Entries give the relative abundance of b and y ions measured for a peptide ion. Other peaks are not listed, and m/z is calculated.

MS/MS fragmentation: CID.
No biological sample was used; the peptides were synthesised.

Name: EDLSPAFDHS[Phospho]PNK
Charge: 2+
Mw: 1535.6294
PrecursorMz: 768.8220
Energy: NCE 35
mz: [245.077, 358.208, 445.193, 498.203, 525.207, 542.246, 546.729, 590.245, 638.748, 646.787, 662.266, 695.769, 704.301, 760.351, 875.378, 924.361, 995.398, 1092.451, 1179.483, 1390.531]
intensity: [1, 4, 3, 4, 4, 1, 7, 8, 3, 14, 6, 3, 6, 100, 2, 3, 3, 10, 1, 1]
ion: ["b2", "y3", "b4", "y8²⁺", "y4", "b5", "y9²⁺", "y10²⁺", "b11²⁺", "y11²⁺", "y5", "b12²⁺", "y12²⁺", "b7", "b8", "y7", "y8", "y9", "y10", "b12"]

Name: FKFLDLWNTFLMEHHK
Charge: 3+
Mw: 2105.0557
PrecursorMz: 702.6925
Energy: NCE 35
mz: [276.171, 284.172, 421.231, 423.239, 536.323, 550.273, 578.782, 651.350, 656.840, 671.822, 681.314, 728.364, 764.434, 778.902, 785.877, 794.398, 842.419, 843.423, 911.953, 915.953, 941.466, 950.513, 980.482, 1156.557]
intensity: [7, 1, 2, 4, 2, 2, 1, 3, 2, 5, 9, 9, 1, 2, 11, 5, 19, 6, 2, 100, 3, 1, 7, 1]
ion: ["b2", "y2", "y3", "b3", "b4", "y4", "y9²⁺", "b5", "b10²⁺", "y10²⁺", "y5", "y11²⁺", "b6", "b12²⁺", "y12²⁺", "y6", "y13²⁺", "b13²⁺", "b14²⁺", "y14²⁺", "y7", "b7", "b15²⁺", "y9"]

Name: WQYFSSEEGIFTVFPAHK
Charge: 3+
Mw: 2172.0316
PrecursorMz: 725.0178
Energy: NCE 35
mz: [315.145, 452.262, 473.761, 478.208, 558.814, 599.330, 623.335, 625.277, 687.856, 698.398, 712.309, 774.888, 799.341, 848.422, 929.954, 946.515, 993.983, 1013.970, 1114.448, 1116.620, 1227.532]
intensity: [9, 7, 5, 4, 1, 9, 3, 2, 3, 5, 2, 9, 6, 19, 100, 8, 5, 6, 2, 1, 2]
ion: ["b2", "y4", "y8²⁺", "b3", "y10²⁺", "y5", "y11²⁺", "b4", "y12²⁺", "y6", "b5", "y14²⁺", "b6", "y15²⁺", "y16²⁺", "y8", "y17²⁺", "b17²⁺", "b9", "y10", "b10"]

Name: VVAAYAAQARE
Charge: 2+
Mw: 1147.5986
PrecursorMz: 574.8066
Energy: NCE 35
mz: [199.144, 270.181, 287.651, 304.162, 341.218, 375.199, 475.738, 501.280, 503.257, 504.282, 525.272, 645.331, 646.356, 774.414, 808.395, 845.452, 879.432, 950.469, 1001.553]
intensity: [8, 8, 1, 9, 10, 17, 19, 100, 20, 20, 1, 30, 21, 11, 27, 9, 10, 31, 11]
ion: ["b2", "b3", "y5²⁺", "y2", "b4", "y3", "y9²⁺", "b10²⁺", "y4", "b5", "y10²⁺", "y6", "b7", "b8", "y7", "b9", "y8", "y9", "b10"]